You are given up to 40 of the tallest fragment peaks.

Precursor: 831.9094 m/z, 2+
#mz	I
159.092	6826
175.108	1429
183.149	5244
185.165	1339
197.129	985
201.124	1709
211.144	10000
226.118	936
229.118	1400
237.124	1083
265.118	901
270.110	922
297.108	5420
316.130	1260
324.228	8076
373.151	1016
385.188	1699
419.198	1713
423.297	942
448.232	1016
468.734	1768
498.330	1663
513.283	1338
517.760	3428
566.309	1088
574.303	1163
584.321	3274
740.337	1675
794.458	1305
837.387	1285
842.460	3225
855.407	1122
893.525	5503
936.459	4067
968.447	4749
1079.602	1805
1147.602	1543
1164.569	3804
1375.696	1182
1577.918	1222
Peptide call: TPWKAPIVWEGTYD
Est. probability: 0.99
Theoretical neutral mass: 1661.8090 Da; Intensity explained: 29%; Bonds covered: 7 of 13; Protein's organism: Mus musculus; Order not shown by the fragments: T1-W3, P6-I7, E10-T12, Y13-D14
Peak annotations: Imm-W (159.092) | y2 (297.108) | int WEG (373.151) | b3 (385.188) | b4 (513.283) | b5-18 (566.309) | b5 (584.321) | b7 (794.458) | b8 (893.525) | b9 (1079.602)

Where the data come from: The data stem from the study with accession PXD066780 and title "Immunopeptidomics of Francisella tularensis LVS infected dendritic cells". The analysis was done without digesting the sample with a protease. The instrument used was Q Exactive.